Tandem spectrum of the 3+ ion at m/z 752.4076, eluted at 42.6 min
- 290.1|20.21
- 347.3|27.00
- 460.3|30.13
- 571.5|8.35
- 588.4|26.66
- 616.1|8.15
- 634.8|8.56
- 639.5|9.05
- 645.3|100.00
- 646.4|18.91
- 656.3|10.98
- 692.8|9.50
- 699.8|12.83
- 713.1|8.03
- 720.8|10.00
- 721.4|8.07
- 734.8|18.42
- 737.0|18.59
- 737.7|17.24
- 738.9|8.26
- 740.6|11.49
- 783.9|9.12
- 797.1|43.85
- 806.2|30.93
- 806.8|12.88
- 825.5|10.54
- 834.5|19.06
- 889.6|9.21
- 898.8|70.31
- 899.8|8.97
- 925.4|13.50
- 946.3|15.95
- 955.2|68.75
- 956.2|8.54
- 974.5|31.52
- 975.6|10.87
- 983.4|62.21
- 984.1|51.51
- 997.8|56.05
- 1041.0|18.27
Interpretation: ARVEGVSVSDAALELLGQIGDR
Assignment confidence: 90%
Chemical formula: C95H163N29O34; Calculated mass: 2254.1917 Da; Error: +4.1 ppm; Intensity explained: 58%; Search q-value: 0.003; Source protein: RuvB-like helicase (Tb04.2L9.390, Q581V4); Protein's organism: Trypanosoma brucei; Residues whose order the peaks leave open: A1-E14
Interpreted peaks: y2 290.1; y3 347.3; y4 460.3; y5 588.4; y6 645.3; y6 isotope 646.4; b14++ 692.8; b16-H2O++ 797.1; b16++ 806.2; b17-H2O++ 825.5; b17++ 834.5; b18-H2O++ 889.6; b18++ 898.8; b19-H2O++ 946.3; b19++ 955.2; b20-H2O++ 974.5; b21++ 1041.0

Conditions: Sample: Trypanosoma brucei. The study examines whether the Trypanosoma brucei zinc-finger protein UMSBP2 acts as a chromatin remodeler. Proteins binding UMSBP2 were captured from cell lysate on an affinity column carrying UMSBP2, eluted with high salt, separated by SDS-PAGE, and gel bands were identified by LC-MS/MS. Recorded for this sample: material: cell lysate; treatment: affinity pull-down with TbUMSBP2 bait; extract: high-salt eluate, SDS-PAGE gel band, tryptic digest. Digest: trypsin. How were the spectra acquired? On LTQ Orbitrap, using CID. The fragment scans are low resolution (about ±0.5 m/z).